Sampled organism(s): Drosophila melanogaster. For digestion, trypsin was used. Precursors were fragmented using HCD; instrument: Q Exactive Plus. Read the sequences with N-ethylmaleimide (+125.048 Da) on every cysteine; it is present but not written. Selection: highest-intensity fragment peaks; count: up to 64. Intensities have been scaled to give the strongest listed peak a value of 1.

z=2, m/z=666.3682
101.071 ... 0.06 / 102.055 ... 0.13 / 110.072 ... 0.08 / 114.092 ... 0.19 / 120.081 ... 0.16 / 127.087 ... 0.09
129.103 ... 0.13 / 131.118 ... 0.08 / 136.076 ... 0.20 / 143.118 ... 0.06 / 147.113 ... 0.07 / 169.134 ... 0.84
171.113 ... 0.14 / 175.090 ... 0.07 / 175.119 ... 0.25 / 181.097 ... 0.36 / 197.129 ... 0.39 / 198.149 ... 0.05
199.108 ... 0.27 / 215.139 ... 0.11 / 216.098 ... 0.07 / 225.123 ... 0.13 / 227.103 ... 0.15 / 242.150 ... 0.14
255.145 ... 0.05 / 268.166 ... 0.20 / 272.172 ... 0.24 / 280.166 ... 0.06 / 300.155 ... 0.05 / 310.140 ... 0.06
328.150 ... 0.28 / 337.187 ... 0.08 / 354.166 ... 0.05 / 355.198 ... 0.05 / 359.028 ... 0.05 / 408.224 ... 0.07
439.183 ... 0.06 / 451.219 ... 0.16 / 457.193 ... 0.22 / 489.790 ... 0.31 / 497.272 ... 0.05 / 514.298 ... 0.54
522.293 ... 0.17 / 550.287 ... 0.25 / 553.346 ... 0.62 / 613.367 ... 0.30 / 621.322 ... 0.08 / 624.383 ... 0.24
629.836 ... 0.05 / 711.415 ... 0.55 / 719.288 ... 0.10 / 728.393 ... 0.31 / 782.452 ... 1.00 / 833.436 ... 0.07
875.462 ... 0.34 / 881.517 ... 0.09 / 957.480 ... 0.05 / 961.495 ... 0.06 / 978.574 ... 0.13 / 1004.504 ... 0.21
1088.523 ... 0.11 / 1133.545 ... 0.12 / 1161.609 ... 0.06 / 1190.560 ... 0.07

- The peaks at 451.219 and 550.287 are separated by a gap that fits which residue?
  The step is 99.068; valine (V) has residue mass 99.068 and matches it.

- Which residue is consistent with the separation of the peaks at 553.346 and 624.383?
  The two peaks differ by 71.037; this matches alanine (A), residue mass 71.037.

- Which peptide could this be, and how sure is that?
  (-17.03)-QLEPVASAPALPR (99%)

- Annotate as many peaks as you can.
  {"175.119": "y1", "272.172": "y2", "553.346": "y5", "624.383": "y6", "711.415": "y7", "782.452": "y8", "881.517": "y9", "978.574": "y10", "489.790": "y10(2+)", "225.123": "b2", "354.166": "b3", "451.219": "b4", "550.287": "b5", "621.322": "b6", "255.145": "y2-NH3", "197.129": "a2", "522.293": "a5", "268.166": "PVA internal", "355.198": "PVAS internal", "101.071": "immonium Q", "102.055": "immonium E"}

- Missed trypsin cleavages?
  No.

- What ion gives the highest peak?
  The peak at m/z 782.452 is the ion y8, which here means the last 8 residues (ASAPALPR), charge 1+.

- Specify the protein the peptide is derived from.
  Not1, isoform H (Not1, A0A0B4LEZ3), residues 1388 to 1400.

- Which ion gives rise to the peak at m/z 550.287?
  Ion b5 is the peak at m/z 550.287: the first 5 residues (QLEPV), charge 1+.